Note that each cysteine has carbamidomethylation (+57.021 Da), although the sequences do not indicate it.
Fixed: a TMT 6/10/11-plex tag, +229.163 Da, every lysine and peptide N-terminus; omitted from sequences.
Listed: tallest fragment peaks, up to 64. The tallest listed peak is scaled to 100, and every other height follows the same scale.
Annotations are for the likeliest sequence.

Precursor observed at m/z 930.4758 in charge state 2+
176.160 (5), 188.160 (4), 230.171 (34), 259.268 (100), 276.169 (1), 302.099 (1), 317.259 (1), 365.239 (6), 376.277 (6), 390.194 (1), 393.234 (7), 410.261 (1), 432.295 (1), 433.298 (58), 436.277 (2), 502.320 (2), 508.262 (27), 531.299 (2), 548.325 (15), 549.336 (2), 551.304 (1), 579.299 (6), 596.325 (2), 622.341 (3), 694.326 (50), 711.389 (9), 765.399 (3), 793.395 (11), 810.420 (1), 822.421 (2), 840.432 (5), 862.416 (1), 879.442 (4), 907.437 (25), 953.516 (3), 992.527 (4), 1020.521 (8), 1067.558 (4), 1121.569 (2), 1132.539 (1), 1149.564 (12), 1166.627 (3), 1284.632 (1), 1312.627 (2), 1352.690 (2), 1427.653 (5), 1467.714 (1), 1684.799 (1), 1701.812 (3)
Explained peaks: y(1) +K = 376.277; y(2) +G = 433.298; y(3) +N(deam) = 548.325; y(4) +Y = 711.389; y(5) +E = 840.432; y(6) +L = 953.516; y(7) +N = 1067.558; y(8) +V = 1166.627; y(10) +AD = 1352.690; y(11) +D = 1467.714; b(1) +Y = 393.234; b(2) +D = 508.262; b(3) +A = 579.299; b(4) +D = 694.326; b(5) +V = 793.395; b(6) +N = 907.437; b(7) +L = 1020.521; b(8) +E = 1149.564; b(9) +Y = 1312.627; b(10) +N(deam) = 1427.653; y(3)-NH3 = 531.299; y(5)-H2O = 822.421; b(8)-NH3 = 1132.539; a(1) = 365.239; a(3) = 551.304; a(5) = 765.399; a(6) = 879.442; a(7) = 992.527; a(8) = 1121.569; a(9) = 1284.632; internal DAD = 302.099; intact tag = 230.171
Proposed peptide: YDADVNLEYN(deam)GK [confident, 99%]
PTMs: deamidation on N10 | Elemental formula: C77[13C]8H128N16[15N]2O28 | Monoisotopic mass: 1858.9355 Da | Explained intensity: 71% | Cleavages seen: 11 of 11 | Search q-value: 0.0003 | Taxon: Bacillus subtilis | Measured neutral mass: 1858.937 Da | Residues the ladder does not order: none

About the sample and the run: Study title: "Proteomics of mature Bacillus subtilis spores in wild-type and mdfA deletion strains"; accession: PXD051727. Sample organism: Bacillus subtilis PY79. The sample: strain: PY79; material: mature spores; extract: high pH reversed-phase peptide fraction; fraction: 2. enzyme=trypsin. Analysis was carried out on Orbitrap Fusion.